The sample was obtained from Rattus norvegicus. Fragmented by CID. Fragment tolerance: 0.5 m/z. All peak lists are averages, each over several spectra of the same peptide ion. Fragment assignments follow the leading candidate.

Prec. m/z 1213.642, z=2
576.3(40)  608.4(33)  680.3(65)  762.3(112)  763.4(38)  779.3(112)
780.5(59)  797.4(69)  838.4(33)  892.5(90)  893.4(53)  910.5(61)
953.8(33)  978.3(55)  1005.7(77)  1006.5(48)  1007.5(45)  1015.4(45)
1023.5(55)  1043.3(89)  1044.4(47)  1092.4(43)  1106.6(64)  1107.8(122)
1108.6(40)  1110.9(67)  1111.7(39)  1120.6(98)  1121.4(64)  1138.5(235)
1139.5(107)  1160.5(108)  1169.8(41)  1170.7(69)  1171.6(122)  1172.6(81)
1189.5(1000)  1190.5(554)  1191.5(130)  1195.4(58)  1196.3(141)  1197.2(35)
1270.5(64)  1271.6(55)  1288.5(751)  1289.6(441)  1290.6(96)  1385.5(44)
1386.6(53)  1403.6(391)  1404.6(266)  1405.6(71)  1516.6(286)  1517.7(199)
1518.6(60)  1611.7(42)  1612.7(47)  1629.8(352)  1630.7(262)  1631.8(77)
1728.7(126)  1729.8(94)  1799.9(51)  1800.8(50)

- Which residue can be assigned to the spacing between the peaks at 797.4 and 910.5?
  Here the gap is 113.1, a match for leucine or isoleucine (L/I) with its residue mass of 113.1.

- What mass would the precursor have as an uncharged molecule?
  The calculation (m/z − 1.00728) × 2 returns 2425.269 Da.

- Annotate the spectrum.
  y5	576.3
y7 +GE	762.3
y9 +SE	978.3
y10 +N	1092.4
y11 +P	1189.5
y12 +V	1288.5
y13 +D	1403.6
y14 +L	1516.6
y15 +L	1629.8
y16 +V	1728.7
y17 +A	1799.9
y22++	1107.8
b9	797.4
b10 +L	910.5
b11 +L	1023.5
b12 +D	1138.5
y12-H2O	1270.5
y13-H2O	1385.5
y13-NH3	1386.6
y15-H2O	1611.7
y15-NH3	1612.7
b8-H2O	680.3
b9-H2O	779.3
b10-H2O	892.5
b12-H2O	1120.6
y7 isotope	763.4
b12-H2O isotope	1121.4
b12 isotope	1139.5
y11 isotope	1190.5
y12 isotope	1289.6
y13 isotope	1404.6
y15 isotope	1630.7
y16 isotope	1729.8
y17 isotope	1800.8

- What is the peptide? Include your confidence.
  1. LVGQGATAVLLDVPNSEGETEAKK 99%

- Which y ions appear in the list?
  y5, y7, y9, y10, y11, y12, y13, y14, y15, y16, y17 and y22.

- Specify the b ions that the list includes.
  b9, b10, b11 and b12.

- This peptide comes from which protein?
  3-hydroxyacyl-CoA dehydrogenase type-2 (Hsd17b10, O70351), residues 30 to 53.